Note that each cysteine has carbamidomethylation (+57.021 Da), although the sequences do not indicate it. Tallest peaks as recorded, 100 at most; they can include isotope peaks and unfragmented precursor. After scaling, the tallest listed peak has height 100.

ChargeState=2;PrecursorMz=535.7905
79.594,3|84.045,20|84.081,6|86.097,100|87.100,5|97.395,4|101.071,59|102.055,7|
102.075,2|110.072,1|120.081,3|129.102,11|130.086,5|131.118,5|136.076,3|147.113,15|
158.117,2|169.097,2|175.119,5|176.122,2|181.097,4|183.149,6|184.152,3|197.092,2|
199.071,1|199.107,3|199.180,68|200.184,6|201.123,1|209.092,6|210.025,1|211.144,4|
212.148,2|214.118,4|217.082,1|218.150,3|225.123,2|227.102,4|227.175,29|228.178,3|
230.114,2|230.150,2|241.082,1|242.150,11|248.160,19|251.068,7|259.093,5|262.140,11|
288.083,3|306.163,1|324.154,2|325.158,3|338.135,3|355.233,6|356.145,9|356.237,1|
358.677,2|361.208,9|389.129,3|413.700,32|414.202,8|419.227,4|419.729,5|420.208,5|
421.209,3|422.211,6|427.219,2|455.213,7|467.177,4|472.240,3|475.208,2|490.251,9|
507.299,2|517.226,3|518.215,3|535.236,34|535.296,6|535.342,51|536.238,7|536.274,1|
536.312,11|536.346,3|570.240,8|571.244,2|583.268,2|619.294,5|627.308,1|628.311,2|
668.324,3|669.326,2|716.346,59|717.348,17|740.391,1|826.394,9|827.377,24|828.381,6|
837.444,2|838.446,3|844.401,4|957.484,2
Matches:
#1 ILQPEEVDK [very high]
Modifications: none
Monoisotopic mass: 1069.5655 Da
Precursor error: +0.8 ppm
Explained intensity: 69%
Bond coverage: 8 of 8
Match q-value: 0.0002
Organism: Porites lobata
Neutral mass: 1069.566 Da
Order not fixed by the main ion series: none
Ion assignments:
m/z 84.045: Imm-E-H2O
m/z 84.081: Imm-K-NH3
m/z 86.097: Imm-L/I
m/z 87.100: Imm-L/I 13C
m/z 101.071: Imm-Q
m/z 102.055: Imm-E
m/z 102.075: Imm-Q 13C
m/z 129.102: y1-H2O
m/z 130.086: y1-NH3
m/z 147.113: y1
m/z 199.107: int. PE-CO
m/z 199.180: a2
m/z 200.184: a2 13C
m/z 209.092: int. PE-H2O
m/z 227.102: int. PE
m/z 227.175: b2
m/z 228.178: b2 13C
m/z 241.082: int. EE-H2O
m/z 242.150: int. LQ
m/z 259.093: int. EE
m/z 262.140: y2
m/z 338.135: int. PEE-H2O
m/z 355.233: b3
m/z 356.145: int. PEE
m/z 356.237: b3 13C
m/z 358.677: y6++
m/z 361.208: y3
m/z 413.700: y7-H2O++
m/z 414.202: y7-H2O++ 13C
m/z 455.213: int. PEEV
m/z 472.240: y4-H2O
m/z 490.251: y4
m/z 570.240: int. PEEVD
m/z 571.244: int. PEEVD 13C
m/z 619.294: y5
m/z 716.346: y6
m/z 717.348: y6 13C
m/z 826.394: y7-H2O
m/z 827.377: y7-NH3
m/z 828.381: y7-NH3 13C
m/z 844.401: y7
m/z 957.484: y8

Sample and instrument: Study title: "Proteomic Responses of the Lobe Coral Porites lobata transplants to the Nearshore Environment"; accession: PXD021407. Species of origin: Porites lobata. Digestion was done with trypsin. MS instrument: Q Exactive | fragmentation: HCD.